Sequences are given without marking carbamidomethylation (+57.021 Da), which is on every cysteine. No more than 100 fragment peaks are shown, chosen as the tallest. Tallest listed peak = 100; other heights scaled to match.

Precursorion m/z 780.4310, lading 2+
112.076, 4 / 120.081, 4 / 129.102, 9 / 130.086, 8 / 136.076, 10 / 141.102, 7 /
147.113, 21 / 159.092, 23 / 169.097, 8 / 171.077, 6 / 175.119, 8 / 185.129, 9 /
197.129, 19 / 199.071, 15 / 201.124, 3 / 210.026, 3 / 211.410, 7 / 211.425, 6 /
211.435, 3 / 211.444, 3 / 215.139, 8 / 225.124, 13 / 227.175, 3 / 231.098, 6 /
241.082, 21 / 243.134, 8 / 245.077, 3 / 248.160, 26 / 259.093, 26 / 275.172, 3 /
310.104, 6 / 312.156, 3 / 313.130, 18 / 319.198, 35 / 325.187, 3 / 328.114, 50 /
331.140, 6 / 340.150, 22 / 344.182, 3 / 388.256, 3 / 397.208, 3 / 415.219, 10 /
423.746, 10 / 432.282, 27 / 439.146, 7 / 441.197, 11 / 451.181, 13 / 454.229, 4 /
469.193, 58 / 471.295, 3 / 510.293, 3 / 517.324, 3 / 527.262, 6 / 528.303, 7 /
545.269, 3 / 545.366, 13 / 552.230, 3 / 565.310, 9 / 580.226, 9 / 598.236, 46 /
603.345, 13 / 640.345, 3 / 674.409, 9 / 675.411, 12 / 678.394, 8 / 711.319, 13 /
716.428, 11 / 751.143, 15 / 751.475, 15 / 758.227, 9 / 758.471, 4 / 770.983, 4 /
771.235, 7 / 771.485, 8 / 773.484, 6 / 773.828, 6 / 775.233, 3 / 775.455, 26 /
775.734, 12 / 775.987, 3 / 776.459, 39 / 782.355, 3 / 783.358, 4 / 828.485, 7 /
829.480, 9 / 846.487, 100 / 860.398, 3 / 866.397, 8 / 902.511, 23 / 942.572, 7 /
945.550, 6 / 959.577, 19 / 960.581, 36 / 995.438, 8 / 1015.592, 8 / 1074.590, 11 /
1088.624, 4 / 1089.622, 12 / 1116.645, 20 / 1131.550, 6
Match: GSWLTLWLSQLGAK
Match confidence: good
Chemical formula: C74H114N18O19
Bond coverage: 9 of 13
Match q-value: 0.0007
Protein: CDP-glucose-4,6-dehydratase (rfbG, P72886)
Species: Synechocystis sp.
Peak annotations: 147.113 -> y1 +K, 275.172 -> y3 +GA, 388.256 -> y4 +L, 603.345 -> y6 +SQ, 716.428 -> y7 +L, 902.511 -> y8 +W, 1015.592 -> y9 +L, 1116.645 -> y10 +T, 331.140 -> b3 +GSW, 545.269 -> b5 +LT, 129.102 -> y1-H2O, 130.086 -> y1-NH3, 201.124 -> y2-NH3, 313.130 -> b3-H2O, 527.262 -> b5-H2O, 640.345 -> b6-H2O, 159.092 -> immonium W
Probably mixed in: LAACFLDSLASLEVPAIGYGIR [z=3] - 175.119 -> y1, 185.129 -> b2, 565.310 -> y5, 678.394 -> y6, 846.487 -> y8, 945.550 -> y9, 1074.590 -> y10

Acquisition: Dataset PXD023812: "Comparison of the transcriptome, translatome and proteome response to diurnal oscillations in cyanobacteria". The sample was sourced from Synechocystis sp. PCC 6803 substr. GT-I. Peptides were produced with trypsin as the protease. Data were collected with HCD fragmentation on Q Exactive HF.